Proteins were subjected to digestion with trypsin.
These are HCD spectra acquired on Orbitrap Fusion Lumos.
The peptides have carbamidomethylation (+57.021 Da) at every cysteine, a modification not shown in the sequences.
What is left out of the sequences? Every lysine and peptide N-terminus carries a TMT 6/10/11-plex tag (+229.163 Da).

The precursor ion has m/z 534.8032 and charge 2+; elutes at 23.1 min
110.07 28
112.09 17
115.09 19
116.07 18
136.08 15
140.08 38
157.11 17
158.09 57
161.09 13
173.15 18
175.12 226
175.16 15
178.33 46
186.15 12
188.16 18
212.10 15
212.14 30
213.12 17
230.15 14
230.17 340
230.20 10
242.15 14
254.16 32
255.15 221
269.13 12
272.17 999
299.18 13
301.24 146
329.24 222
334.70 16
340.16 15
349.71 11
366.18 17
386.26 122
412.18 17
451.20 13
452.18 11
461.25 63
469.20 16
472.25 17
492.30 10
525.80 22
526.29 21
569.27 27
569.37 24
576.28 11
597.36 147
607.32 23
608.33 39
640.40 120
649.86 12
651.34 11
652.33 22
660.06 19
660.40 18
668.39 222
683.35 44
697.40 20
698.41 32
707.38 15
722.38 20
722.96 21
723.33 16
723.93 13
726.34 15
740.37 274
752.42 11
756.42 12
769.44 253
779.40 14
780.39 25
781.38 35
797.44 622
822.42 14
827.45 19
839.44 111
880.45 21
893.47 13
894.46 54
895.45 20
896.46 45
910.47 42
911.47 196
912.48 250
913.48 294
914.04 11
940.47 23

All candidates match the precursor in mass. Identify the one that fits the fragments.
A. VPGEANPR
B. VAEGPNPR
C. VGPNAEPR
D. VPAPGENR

Selected: C, VGPNAEPR. b and y ions matched to peaks: 5 for A, 5 for B, 10 for C and 3 for D.

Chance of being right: 99%
Ions assigned:
- y1, 175.12
- y2, 272.17
- y4, 472.25
- y6, 683.35
- y7, 740.37
- b1, 329.24
- b2, 386.26
- b4, 597.36
- b5, 668.39
- b6, 797.44
- y1-H2O, 157.11
- y1-NH3, 158.09
- y2-H2O, 254.16
- y2-NH3, 255.15
- y5-NH3, 569.27
- a1, 301.24
- a5, 640.40
- a6, 769.44
- p-H2O²⁺, 525.80
- p-NH3²⁺, 526.29
- int. PN, 212.10
- int. GPN, 269.13
- int. GPNA, 340.16
- int. PNAE, 412.18
- imm. R-NH3, 112.09
- cleaved tag, 230.17